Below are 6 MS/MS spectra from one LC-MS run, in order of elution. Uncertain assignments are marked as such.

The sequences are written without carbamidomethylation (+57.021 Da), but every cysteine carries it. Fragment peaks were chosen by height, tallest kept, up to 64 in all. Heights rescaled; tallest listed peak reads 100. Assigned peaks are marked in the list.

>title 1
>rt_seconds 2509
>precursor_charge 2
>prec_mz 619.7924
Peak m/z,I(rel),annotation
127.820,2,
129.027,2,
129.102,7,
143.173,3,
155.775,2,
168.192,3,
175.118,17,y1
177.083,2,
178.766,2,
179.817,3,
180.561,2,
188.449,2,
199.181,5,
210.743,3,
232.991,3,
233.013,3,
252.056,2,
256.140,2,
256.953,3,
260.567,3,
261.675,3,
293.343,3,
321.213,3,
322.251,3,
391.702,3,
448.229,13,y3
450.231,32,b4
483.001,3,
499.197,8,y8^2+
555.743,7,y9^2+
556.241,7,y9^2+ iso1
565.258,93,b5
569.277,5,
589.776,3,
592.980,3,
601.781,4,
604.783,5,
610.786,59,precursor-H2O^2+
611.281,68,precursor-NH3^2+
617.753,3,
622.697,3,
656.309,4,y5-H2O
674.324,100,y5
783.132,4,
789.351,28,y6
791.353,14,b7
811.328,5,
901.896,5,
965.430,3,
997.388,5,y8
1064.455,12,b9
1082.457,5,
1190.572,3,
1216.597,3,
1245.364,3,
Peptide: KLADDPESWR plus a sodium ion in place of a proton (+21.982 Da), site not determined
Chance of being right: 0.90
Protein match: Pre-mRNA-splicing factor ATP-dependent RNA helicase-like protein cdc28 (cdc28, Q10752)

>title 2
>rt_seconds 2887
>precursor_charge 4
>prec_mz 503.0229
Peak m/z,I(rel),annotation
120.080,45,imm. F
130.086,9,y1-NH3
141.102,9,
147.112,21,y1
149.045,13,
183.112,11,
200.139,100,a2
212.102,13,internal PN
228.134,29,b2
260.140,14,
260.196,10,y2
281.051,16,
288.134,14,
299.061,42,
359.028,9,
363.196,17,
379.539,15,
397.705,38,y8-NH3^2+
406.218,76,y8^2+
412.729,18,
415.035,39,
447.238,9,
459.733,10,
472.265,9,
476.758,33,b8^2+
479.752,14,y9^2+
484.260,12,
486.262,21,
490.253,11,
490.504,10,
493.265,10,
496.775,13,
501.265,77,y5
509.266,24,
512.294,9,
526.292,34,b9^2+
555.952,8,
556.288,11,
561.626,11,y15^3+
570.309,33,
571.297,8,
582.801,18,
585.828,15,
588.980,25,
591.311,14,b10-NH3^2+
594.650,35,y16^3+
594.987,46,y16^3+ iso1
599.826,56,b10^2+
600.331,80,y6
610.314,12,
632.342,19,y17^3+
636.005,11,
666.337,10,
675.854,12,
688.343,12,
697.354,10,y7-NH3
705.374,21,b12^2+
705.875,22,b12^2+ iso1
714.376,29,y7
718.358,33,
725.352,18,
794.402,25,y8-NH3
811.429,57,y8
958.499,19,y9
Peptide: NLVTHLHHVFPNVN(-nh3)GSIK
Chance of being right: 0.70
Other candidates: anything else [0.30]

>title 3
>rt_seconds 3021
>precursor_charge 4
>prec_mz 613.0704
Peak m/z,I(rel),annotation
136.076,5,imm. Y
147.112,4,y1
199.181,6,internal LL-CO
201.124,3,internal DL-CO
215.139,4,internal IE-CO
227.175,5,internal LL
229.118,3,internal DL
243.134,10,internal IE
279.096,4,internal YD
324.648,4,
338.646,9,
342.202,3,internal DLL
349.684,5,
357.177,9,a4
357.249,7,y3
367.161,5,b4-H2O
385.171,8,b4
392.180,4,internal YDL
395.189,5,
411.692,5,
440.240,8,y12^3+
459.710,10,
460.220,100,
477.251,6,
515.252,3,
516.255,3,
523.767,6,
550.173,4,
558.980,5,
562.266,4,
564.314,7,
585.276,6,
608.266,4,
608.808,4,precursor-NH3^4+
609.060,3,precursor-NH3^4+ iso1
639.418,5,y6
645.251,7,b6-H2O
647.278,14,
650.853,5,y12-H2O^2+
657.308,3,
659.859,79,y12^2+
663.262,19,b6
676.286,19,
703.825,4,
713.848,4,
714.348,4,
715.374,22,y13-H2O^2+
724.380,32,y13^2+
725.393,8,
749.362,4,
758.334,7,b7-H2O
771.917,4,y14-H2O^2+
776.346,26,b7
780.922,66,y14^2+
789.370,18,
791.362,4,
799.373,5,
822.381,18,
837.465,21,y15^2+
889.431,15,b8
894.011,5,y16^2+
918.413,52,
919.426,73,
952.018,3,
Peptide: LN(-nh3)SSYDLLIEPQSHETPGKPLK
Chance of being right: 0.35
Other candidates: anything else [0.65]

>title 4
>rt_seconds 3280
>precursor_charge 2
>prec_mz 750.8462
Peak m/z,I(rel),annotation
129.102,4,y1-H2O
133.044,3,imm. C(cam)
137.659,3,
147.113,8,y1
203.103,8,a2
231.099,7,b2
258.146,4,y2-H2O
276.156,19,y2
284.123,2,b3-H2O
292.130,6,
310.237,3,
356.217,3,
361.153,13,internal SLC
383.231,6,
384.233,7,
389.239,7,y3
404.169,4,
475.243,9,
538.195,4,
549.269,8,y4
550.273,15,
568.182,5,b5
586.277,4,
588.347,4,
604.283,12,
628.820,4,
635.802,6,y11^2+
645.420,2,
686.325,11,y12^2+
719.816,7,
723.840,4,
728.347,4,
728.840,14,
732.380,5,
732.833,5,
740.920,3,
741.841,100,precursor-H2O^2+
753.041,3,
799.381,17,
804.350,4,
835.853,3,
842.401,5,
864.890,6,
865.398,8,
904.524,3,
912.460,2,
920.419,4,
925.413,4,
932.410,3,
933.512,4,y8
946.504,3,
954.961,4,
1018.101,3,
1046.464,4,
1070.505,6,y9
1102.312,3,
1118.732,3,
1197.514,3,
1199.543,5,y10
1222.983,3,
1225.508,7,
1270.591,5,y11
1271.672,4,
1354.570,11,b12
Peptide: ETAEDLASLCIEK plus a sodium ion in place of a proton (+21.982 Da), site not determined
Chance of being right: 0.90
Protein match: Elongator complex protein 1 (elp1, O59704)

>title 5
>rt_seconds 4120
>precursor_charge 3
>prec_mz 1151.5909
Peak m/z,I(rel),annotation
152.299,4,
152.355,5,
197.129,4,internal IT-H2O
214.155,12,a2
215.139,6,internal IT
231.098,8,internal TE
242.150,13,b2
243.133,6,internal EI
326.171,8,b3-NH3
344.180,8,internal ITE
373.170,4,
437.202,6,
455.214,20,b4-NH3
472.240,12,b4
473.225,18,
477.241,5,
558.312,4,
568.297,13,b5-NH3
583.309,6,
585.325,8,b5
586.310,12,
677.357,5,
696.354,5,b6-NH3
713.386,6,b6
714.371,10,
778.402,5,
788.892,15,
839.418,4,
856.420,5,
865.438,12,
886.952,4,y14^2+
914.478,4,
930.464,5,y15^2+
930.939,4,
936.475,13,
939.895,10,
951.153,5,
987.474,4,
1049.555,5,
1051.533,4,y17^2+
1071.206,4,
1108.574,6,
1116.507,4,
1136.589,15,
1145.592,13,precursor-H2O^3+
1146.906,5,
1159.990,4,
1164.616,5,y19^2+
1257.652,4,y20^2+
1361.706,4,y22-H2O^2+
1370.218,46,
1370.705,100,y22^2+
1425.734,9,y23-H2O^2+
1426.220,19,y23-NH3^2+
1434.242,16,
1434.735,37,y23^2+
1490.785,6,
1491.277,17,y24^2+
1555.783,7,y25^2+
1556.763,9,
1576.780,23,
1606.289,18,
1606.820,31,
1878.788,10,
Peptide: QITEIQPEWLLEISPHYFKPENIEELQ(deam)K
Chance of being right: 0.15
Other candidates: QITEIQPEWLLEISPHYFKPEN(deam)IEELQK [0.10]; anything else [0.75]
Positional isomers that this scan does not fully resolve.

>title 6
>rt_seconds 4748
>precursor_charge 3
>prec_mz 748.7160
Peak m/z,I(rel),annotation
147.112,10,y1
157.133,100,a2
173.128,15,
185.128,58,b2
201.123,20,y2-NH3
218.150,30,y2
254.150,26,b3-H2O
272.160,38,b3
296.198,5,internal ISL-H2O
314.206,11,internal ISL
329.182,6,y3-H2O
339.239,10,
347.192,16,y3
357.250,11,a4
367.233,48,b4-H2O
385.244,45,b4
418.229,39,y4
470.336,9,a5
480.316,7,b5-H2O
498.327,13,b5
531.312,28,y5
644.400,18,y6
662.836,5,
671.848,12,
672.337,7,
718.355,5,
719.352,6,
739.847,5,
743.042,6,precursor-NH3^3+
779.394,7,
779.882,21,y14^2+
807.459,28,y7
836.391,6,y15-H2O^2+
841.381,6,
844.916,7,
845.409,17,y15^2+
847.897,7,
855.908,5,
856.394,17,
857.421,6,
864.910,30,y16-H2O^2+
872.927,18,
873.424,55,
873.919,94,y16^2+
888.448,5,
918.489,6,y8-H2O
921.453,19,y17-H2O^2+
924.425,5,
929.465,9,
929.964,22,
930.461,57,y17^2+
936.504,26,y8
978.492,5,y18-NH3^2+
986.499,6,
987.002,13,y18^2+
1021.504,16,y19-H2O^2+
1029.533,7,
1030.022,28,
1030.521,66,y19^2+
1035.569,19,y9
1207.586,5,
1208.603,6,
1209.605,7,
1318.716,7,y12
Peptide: AISLLGMSEPSVVEYLIAEAK with an aluminium ion in place of three protons (+23.958 Da) (unlocalised)
Chance of being right: 0.90
Protein match: Pre-mRNA-splicing factor ATP-dependent RNA helicase-like protein cdc28 (cdc28, Q10752)

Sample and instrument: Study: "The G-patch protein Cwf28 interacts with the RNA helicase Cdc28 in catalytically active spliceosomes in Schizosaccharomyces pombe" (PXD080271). The sample under study is from Schizosaccharomyces pombe. The study asks which proteins associate with the essential fission yeast G-patch protein Cwf28, to place it within the spliceosome. Native Cwf28-containing complexes were isolated by tandem affinity purification from a TAP-tagged strain and identified by LC-MS/MS. Two biological replicates were each measured in technical duplicate, with no control pulldown. Sample details: strain: h- cwf28-TAP::KanMX4; genotype: Cwf28 C-terminally TAP-tagged; material: tandem affinity purification eluate from cells; treatment: bait: Cwf28-TAP; medium: YE + 5S, 32 °C; extract: tandem affinity purification, tryptic digest. For digestion, trypsin was used. Fragmentation: HCD; instrument: LTQ Orbitrap Elite.